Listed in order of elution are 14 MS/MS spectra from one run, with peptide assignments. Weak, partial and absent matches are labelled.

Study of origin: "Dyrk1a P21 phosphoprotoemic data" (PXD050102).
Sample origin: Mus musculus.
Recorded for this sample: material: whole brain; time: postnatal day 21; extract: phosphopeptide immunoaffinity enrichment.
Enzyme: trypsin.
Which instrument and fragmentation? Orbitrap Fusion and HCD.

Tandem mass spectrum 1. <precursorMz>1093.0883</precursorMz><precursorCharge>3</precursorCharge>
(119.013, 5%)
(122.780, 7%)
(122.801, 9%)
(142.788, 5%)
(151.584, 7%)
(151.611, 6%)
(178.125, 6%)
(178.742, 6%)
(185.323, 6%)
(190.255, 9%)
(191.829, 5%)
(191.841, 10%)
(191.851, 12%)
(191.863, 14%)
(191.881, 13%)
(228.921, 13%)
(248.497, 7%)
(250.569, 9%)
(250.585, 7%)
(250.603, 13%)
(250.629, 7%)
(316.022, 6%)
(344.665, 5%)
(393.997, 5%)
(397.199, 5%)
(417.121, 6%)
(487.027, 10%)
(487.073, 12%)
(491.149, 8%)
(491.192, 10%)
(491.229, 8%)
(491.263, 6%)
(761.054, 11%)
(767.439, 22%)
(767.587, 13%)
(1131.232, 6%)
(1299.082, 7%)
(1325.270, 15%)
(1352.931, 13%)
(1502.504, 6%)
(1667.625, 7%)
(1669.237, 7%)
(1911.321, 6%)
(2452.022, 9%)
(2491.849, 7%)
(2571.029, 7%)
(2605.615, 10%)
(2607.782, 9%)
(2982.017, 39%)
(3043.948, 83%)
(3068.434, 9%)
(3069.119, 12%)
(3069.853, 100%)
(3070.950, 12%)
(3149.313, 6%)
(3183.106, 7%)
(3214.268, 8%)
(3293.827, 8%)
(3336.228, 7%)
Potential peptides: unknown

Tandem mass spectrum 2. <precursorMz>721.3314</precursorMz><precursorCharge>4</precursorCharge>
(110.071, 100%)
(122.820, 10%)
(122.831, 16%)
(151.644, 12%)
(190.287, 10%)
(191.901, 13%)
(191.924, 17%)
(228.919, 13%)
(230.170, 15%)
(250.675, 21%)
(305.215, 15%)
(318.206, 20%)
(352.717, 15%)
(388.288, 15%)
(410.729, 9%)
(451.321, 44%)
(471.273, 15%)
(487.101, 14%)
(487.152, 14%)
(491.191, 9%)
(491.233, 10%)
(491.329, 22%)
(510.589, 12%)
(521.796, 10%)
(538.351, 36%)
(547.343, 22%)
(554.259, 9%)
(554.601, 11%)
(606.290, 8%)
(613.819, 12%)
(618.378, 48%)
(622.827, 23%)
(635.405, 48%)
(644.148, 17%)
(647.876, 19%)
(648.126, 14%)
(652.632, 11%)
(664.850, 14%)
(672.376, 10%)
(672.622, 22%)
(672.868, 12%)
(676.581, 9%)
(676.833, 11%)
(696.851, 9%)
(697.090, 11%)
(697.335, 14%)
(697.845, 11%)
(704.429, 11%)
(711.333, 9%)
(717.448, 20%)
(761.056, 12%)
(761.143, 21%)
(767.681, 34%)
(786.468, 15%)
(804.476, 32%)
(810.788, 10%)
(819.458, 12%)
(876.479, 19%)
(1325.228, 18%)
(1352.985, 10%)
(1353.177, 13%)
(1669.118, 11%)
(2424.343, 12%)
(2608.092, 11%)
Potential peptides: {"(+304.21)-LEAVSHTSDM(+15.99)HC(+57.02)GYGDS(+79.97)PSK(+304.21)": "99%"}
Assigned peaks:
imm. H: 110.07
tag ion: 305.22
y(3)^2+: 318.21
y(4)-H3PO4^2+: 352.72
y(1): 451.32
b(6)^2+: 471.27
b(7)^2+: 521.80
y(2): 538.35
b(2): 547.34
b(9)-H2O^2+: 613.82
b(3): 618.38
b(9)^2+: 622.83
y(3): 635.41
y(10)-H3PO4^2+: 697.34
y(4)-H3PO4: 704.43
b(4): 717.45
b(5)-H2O: 786.47
b(5): 804.48
y(5)-H3PO4: 819.46
y(6)-H3PO4: 876.48

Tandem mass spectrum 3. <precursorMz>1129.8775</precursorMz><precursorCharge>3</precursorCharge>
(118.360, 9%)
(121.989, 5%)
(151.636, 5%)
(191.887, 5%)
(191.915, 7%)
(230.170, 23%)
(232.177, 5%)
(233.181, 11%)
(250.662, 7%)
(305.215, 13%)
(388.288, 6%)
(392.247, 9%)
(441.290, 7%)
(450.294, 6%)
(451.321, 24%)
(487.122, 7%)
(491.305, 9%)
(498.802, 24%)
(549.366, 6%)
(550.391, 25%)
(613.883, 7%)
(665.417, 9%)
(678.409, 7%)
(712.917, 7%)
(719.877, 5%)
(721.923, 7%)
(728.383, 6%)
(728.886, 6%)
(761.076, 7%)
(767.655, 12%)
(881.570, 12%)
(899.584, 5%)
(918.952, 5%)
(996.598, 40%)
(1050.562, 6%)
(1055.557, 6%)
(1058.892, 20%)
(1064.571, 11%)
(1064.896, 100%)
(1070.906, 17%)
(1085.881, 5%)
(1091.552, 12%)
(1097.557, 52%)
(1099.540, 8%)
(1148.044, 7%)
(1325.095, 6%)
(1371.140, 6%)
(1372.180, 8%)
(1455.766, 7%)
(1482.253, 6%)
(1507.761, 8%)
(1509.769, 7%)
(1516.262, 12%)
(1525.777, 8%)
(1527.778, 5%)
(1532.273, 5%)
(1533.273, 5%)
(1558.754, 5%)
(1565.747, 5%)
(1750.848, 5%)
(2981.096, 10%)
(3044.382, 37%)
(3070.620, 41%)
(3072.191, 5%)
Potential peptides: {"(+304.21)-SGK(+304.21)NS(+79.97)QEDSEDS(+79.97)EEK(+304.21)DVK(+304.21)": "35%", "(+304.21)-SGK(+304.21)NS(+79.97)QEDS(+79.97)EDSEEK(+304.21)DVK(+304.21)": "35%", "(+304.21)-SGK(+304.21)NSQEDS(+79.97)EDS(+79.97)EEK(+304.21)DVK(+304.21)": "30%"}
Assigned peaks under the best match:
tag ion: 305.22
b(1): 392.25
b(3)^2+: 441.29
y(1): 451.32
y(4)^2+: 549.37
y(2): 550.39
y(5)^2+: 613.88
y(3): 665.42
y(6)^2+: 678.41
y(7)-H3PO4^2+: 712.92
b(3): 881.57
y(10)-NH3^2+: 918.95
y(14)-H3PO4^2+: 1148.04

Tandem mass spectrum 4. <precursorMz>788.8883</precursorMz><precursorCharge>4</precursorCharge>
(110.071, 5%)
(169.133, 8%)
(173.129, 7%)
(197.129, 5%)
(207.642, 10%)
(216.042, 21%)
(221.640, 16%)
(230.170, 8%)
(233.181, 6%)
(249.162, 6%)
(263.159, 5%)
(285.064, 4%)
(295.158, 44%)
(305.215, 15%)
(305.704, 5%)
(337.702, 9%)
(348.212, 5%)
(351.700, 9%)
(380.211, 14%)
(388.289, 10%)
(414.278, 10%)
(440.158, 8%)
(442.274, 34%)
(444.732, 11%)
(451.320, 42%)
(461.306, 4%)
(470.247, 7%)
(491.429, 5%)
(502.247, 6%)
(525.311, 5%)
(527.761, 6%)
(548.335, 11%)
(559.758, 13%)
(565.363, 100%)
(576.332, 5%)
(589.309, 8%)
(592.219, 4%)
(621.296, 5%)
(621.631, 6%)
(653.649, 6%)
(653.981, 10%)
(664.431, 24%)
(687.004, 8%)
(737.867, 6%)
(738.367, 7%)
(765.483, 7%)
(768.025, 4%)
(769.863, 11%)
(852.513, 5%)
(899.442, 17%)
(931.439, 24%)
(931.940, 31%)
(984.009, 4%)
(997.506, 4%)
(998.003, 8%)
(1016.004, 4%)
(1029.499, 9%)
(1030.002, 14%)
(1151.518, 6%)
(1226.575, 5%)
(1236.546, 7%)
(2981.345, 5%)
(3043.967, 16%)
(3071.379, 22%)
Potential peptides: {"(+304.21)-HM(+15.99)LGEDDYTRPPEPVY(+79.97)STVNK(+304.21)": "95%"}
Assigned peaks:
imm. H: 110.07
internal PV-CO: 169.13
internal PV: 197.13
imm. Y(ph): 216.04
b(1)^2+: 221.64
b(2)^2+: 295.16
tag ion: 305.22
b(3)^2+: 351.70
b(4)^2+: 380.21
a(1): 414.28
internal PVY(+79.97): 440.16
b(1): 442.27
b(5)^2+: 444.73
y(1): 451.32
b(6)^2+: 502.25
b(2)-CH4SO: 525.31
y(2)-NH3: 548.34
b(7)^2+: 559.76
y(2): 565.36
b(2): 589.31
b(13)^3+: 621.30
b(13)^3+ iso1: 621.63
b(14)^3+: 653.65
b(14)^3+ iso1: 653.98
y(3): 664.43
y(4): 765.48
b(10)^2+: 769.86
y(5): 852.51
b(13)^2+: 931.44
b(13)^2+ iso1: 931.94
b(15)^2+: 1029.50
b(15)^2+ iso1: 1030.00
b(18)-NH3^2+: 1236.55

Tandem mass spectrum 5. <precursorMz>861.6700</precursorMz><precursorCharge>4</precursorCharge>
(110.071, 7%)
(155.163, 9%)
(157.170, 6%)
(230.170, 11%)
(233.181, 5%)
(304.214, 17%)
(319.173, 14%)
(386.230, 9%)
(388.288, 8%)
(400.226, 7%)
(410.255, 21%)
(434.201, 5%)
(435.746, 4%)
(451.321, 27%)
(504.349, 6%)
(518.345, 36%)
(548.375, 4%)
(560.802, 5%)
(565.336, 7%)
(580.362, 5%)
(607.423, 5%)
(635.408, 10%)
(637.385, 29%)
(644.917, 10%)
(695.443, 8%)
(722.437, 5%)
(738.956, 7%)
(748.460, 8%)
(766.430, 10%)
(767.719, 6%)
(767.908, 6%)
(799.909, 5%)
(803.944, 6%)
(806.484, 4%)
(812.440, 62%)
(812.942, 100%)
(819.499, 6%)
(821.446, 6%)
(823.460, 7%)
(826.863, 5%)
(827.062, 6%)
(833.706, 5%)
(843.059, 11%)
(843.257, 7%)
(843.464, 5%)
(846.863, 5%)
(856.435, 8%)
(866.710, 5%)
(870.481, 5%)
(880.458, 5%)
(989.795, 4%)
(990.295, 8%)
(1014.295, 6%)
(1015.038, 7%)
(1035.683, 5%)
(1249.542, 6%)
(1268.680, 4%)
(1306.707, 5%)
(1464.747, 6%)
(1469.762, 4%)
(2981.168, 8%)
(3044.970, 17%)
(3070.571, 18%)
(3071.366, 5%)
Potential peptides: {"(+304.21)-NLAK(+304.21)PGVTSTSDS(+79.97)EDEDDQEGEK(+304.21)": "35%", "(+304.21)-NLAK(+304.21)PGVTSTS(+79.97)DSEDEDDQEGEK(+304.21)": "35%", "(+304.21)-NLAK(+304.21)PGVTST(+79.97)SDSEDEDDQEGEK(+304.21)": "15%"}
Assigned peaks under the best match:
y(1): 451.32
a(2): 504.35
b(4)^2+: 518.35
y(2): 580.36
y(3): 637.39
b(7)^2+: 644.92
b(8)^2+: 695.44
b(9)^2+: 738.96
y(4): 766.43
b(4): 1035.68

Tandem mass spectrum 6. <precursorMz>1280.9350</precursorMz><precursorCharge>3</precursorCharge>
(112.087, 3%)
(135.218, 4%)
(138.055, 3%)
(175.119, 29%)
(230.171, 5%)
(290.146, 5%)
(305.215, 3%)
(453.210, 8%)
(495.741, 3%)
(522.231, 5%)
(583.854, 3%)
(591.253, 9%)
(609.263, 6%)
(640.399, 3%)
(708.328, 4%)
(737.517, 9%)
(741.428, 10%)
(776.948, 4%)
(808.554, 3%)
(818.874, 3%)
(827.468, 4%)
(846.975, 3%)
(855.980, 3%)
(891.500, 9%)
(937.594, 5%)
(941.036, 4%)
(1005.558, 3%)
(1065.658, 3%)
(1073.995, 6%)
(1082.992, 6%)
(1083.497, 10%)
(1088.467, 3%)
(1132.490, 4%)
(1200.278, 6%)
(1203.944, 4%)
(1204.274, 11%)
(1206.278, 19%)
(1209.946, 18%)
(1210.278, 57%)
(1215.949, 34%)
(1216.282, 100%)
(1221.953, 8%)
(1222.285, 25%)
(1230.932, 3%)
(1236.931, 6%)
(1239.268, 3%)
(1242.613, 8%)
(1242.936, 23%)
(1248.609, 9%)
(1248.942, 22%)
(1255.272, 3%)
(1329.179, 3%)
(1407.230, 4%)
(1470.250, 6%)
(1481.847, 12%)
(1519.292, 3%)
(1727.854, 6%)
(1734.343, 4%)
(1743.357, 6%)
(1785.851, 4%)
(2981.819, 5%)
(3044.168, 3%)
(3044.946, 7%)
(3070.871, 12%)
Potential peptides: {"(+304.21)-K(+304.21)AEGATLSNATGAVESTSQAGDRGS(+79.97)VSS(+79.97)YDR": "30%", "(+304.21)-K(+304.21)AEGATLS(+79.97)NATGAVESTSQAGDRGSVSS(+79.97)YDR": "20%", "(+304.21)-K(+304.21)AEGATLSNATGAVES(+79.97)TSQAGDRGSVSS(+79.97)YDR": "10%", "(+304.21)-K(+304.21)AEGATLSNATGAVESTS(+79.97)QAGDRGSVSS(+79.97)YDR": "10%"}
Assigned peaks under the best match:
imm. R-NH3: 112.09
y(1): 175.12
y(2): 290.15
tag ion: 305.22
y(3): 453.21
y(4)-H3PO4: 522.23
b(6)^2+: 583.85
y(5)-H3PO4: 609.26
b(7)^2+: 640.40
y(6)-H3PO4: 708.33
b(1): 737.52
b(2): 808.55
b(12)-NH3^2+: 846.98
b(3): 937.59
b(5): 1065.66

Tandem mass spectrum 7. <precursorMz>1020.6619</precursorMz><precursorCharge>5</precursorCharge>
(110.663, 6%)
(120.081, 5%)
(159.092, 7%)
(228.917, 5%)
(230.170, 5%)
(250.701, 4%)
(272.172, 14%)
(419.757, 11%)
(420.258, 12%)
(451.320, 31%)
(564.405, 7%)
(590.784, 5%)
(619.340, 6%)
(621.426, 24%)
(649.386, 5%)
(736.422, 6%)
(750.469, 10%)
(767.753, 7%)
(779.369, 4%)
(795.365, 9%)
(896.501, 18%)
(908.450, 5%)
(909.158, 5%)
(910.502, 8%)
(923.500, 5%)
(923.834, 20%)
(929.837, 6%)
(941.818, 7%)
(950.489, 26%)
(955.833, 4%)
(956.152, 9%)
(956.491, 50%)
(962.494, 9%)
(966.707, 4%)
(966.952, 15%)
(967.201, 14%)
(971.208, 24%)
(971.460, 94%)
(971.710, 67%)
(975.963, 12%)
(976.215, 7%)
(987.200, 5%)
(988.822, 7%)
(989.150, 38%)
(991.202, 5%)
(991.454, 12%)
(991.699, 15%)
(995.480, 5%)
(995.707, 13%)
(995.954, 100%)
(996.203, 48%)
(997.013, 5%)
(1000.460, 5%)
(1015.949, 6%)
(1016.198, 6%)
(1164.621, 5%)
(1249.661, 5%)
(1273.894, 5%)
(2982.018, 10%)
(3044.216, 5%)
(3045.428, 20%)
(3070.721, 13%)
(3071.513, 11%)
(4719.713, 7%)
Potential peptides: {"(+304.21)-AQDC(+57.02)IS(+79.97)QGPSPTPTHGYAHQPPLMHSESM(+15.99)EEDC(+57.02)LC(+57.02)EGLK(+304.21)": "15%", "(+304.21)-AQDC(+57.02)IS(+79.97)QGPSPTPTHGYAHQPPLM(+15.99)HSESMEEDC(+57.02)LC(+57.02)EGLK(+304.21)": "15%", "(+304.21)-AQDC(+57.02)ISQGPS(+79.97)PTPTHGYAHQPPLM(+15.99)HSESMEEDC(+57.02)LC(+57.02)EGLK(+304.21)": "15%"}
Assigned peaks under the best match:
y(1): 451.32
y(2): 564.41
b(3): 619.34
y(3): 621.43
y(4): 750.47
b(4): 779.37
y(5): 910.50

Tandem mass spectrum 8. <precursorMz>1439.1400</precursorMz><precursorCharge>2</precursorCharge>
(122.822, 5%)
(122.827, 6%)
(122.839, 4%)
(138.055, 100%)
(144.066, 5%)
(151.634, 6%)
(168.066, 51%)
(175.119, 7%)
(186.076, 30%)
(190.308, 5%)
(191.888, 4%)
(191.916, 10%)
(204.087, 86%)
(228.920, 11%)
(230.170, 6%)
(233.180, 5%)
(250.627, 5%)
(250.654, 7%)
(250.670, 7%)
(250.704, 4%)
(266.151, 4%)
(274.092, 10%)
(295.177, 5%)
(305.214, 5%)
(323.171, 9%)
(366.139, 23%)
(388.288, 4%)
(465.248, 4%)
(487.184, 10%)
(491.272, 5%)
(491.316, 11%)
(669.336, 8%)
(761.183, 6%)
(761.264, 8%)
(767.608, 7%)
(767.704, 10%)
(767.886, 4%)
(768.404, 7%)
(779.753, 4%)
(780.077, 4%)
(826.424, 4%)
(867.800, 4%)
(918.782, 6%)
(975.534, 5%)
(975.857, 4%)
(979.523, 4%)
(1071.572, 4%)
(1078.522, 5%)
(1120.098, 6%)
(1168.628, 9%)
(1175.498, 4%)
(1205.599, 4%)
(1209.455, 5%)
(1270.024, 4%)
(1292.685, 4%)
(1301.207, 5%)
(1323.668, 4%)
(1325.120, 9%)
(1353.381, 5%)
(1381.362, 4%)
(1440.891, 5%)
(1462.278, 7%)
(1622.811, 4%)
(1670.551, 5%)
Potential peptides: not identified

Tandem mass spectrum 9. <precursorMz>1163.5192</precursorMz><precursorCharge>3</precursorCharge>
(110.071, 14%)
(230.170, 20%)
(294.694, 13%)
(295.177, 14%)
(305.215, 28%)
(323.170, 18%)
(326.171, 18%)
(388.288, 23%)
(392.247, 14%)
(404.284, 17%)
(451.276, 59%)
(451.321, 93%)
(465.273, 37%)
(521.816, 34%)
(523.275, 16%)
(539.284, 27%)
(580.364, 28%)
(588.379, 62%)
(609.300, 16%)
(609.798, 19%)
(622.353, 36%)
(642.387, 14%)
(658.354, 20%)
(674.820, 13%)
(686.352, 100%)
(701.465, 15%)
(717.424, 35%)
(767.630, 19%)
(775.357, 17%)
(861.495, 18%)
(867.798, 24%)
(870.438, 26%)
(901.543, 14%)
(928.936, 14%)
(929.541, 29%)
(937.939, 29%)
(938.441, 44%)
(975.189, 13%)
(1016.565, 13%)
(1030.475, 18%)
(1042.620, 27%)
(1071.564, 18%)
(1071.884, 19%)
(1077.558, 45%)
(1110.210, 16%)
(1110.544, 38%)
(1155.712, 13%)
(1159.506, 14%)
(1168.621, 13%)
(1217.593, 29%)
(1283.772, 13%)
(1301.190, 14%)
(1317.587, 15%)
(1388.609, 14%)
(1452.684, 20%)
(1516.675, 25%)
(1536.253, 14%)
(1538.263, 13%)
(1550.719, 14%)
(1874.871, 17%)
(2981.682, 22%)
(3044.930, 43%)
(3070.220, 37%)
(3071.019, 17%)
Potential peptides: {"(+304.21)-SM(+15.99)FPSC(+57.02)EGTAQPLDNSMGDS(+79.97)DC(+57.02)LHK(+304.21)": "99%"}
Assigned peaks:
imm. H: 110.07
y(2)^2+: 294.69
tag ion: 305.22
internal PLD: 326.17
b(1): 392.25
y(1): 451.32
y(6)-H3PO4^2+: 523.28
b(2): 539.28
y(2): 588.38
y(8)-H3PO4^2+: 609.30
y(8)-H3PO4^2+ iso1: 609.80
b(3)-CH4SO: 622.35
a(3): 658.35
y(9)-H3PO4^2+: 674.82
b(3): 686.35
y(3): 701.47
y(11)-H3PO4^2+: 775.36
y(4): 861.50
b(5): 870.44
y(14)-H3PO4^2+: 937.94
y(14)-H3PO4^2+ iso1: 938.44
b(6): 1030.48
b(7): 1159.51
y(8)-H3PO4: 1217.59
b(9): 1317.59
b(10): 1388.61
b(11)-CH4SO: 1452.68
b(11): 1516.68
y(14)-H3PO4: 1874.87

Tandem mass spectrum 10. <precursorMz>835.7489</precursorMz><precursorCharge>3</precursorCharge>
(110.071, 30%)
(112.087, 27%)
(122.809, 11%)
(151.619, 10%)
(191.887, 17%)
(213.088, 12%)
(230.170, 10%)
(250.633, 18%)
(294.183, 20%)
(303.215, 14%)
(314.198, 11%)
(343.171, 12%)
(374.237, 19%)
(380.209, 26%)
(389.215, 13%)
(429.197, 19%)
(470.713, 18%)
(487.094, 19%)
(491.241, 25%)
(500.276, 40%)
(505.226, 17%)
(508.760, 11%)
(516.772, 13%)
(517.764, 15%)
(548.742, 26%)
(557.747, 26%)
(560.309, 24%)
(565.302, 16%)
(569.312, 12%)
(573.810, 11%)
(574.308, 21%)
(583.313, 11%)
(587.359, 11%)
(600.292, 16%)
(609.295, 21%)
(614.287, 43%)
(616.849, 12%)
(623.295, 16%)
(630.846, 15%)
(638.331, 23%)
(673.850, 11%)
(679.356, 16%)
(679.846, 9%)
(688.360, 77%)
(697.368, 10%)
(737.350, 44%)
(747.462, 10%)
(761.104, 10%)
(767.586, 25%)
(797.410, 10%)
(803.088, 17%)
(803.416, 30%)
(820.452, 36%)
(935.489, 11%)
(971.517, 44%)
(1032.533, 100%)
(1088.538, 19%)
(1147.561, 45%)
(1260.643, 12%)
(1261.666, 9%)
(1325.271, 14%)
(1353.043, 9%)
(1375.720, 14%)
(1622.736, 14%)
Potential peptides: {"(+304.21)-VETLHDFEAANSDELNLQR": "60%"}
Assigned peaks:
imm. H: 110.07
imm. R-NH3: 112.09
b(6)^2+: 500.28
b(7)^2+: 573.81
b(8)^2+: 638.33
b(9)^2+: 673.85
b(4): 747.46
y(9): 1088.54

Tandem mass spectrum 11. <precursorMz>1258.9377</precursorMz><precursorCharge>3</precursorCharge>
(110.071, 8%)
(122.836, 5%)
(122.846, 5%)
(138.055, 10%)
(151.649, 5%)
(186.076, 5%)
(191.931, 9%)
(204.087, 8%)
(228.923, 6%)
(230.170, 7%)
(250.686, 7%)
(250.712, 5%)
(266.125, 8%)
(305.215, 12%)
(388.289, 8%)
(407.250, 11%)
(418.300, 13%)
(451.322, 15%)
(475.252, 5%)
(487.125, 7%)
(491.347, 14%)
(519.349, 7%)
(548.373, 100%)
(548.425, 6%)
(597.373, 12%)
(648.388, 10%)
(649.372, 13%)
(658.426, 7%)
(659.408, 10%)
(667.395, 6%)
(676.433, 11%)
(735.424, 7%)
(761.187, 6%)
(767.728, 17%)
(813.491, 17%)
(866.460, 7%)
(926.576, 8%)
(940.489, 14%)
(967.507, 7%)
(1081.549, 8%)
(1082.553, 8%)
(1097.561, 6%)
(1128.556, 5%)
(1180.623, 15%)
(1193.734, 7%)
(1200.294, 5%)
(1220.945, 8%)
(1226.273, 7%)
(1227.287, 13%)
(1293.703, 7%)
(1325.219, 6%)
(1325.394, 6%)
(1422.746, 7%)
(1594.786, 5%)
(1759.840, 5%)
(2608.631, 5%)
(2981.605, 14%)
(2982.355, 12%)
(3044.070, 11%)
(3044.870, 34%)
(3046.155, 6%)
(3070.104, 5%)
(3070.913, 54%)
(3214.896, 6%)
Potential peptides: {"(+304.21)-LTESMTNVLEGDSM(+15.99)DQDVES(+79.97)PVAIHQPK(+304.21)": "85%", "(+304.21)-LTESMTNVLEGDS(+79.97)M(+15.99)DQDVESPVAIHQPK(+304.21)": "15%"}
Assigned peaks under the best match:
imm. H: 110.07
internal HQ: 266.13
tag ion: 305.22
y(4)^2+: 407.25
b(1): 418.30
y(1): 451.32
a(2): 491.35
b(2): 519.35
y(2): 548.37
y(8)^2+: 597.37
b(3): 648.39
y(3)-H2O: 658.43
y(3)-NH3: 659.41
y(3): 676.43
b(4): 735.42
y(4): 813.49
b(5): 866.46
y(5): 926.58
b(6): 967.51
b(7): 1081.55
b(7) iso1: 1082.55
b(8): 1180.62
y(8): 1193.73
parent-H3PO4^3+: 1226.27
b(9): 1293.70
b(10): 1422.75
b(12): 1594.79

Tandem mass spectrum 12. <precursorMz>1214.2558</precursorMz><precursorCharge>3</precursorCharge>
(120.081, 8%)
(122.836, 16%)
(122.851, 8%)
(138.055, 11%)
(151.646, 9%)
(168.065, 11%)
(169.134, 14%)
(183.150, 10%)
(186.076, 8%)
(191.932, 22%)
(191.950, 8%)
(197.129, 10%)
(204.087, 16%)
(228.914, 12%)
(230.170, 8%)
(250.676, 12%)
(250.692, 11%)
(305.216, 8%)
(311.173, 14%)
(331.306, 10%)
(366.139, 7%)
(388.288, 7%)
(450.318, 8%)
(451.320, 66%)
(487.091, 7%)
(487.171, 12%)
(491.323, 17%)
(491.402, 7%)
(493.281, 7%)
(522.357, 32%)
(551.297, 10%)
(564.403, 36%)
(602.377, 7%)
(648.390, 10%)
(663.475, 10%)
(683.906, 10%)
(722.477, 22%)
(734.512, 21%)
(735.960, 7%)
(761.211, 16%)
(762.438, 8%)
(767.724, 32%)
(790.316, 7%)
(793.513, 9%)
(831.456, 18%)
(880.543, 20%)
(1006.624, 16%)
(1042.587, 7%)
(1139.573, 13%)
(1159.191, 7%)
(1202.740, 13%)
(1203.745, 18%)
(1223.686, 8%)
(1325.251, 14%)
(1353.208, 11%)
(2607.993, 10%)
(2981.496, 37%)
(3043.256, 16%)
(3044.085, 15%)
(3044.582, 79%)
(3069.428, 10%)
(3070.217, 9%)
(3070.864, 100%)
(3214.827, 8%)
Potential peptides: {"(+304.21)-TLENS(+79.97)PISS(+79.97)C(+57.02)DTSDAEGPLPVNSAAVLK(+304.21)": "30%", "(+304.21)-TLENS(+79.97)PIS(+79.97)SC(+57.02)DTSDAEGPLPVNSAAVLK(+304.21)": "25%", "(+304.21)-TLENS(+79.97)PISSC(+57.02)DTS(+79.97)DAEGPLPVNSAAVLK(+304.21)": "20%", "(+304.21)-TLENS(+79.97)PISSC(+57.02)DT(+79.97)SDAEGPLPVNSAAVLK(+304.21)": "10%"}
Assigned peaks under the best match:
tag ion: 305.22
internal PVN: 311.17
y(1): 451.32
y(2): 564.40
b(3): 648.39
y(3): 663.48
y(4): 734.51
b(4): 762.44
b(5)-H3PO4: 831.46
y(7): 1006.62
b(7): 1139.57
y(9): 1202.74
y(9) iso1: 1203.75

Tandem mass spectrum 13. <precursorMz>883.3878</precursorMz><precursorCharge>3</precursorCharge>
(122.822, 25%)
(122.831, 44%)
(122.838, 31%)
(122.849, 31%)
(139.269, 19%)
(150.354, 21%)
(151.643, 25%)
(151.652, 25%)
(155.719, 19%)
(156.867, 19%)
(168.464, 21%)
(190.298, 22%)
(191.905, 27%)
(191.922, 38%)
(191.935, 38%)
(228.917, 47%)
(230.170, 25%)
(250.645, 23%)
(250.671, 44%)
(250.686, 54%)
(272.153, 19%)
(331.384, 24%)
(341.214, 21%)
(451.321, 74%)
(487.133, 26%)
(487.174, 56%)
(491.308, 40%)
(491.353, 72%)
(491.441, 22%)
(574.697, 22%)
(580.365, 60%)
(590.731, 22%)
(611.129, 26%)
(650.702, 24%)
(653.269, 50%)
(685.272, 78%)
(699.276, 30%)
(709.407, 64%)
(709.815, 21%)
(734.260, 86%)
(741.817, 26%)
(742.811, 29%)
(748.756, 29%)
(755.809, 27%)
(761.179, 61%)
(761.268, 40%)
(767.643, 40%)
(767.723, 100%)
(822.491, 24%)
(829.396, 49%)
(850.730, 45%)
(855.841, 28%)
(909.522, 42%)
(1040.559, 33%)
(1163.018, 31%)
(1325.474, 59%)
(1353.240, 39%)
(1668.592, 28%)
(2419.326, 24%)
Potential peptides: unknown

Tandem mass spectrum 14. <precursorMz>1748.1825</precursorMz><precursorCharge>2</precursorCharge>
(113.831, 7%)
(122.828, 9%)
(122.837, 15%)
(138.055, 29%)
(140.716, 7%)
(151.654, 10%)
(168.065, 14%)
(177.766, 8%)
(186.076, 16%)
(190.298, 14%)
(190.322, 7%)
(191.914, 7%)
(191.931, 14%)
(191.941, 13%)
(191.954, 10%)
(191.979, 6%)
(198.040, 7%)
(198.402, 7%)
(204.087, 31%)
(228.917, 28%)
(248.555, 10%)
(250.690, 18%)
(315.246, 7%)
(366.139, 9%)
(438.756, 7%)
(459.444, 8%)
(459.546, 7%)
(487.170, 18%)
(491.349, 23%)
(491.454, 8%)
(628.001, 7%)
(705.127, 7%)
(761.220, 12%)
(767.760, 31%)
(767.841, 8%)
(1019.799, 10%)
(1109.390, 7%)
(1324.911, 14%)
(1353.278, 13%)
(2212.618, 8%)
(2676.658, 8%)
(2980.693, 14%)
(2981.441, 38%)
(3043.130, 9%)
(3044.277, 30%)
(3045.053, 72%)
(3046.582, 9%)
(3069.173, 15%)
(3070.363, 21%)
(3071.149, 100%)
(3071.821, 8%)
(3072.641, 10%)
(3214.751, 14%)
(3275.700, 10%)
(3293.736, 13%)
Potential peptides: none found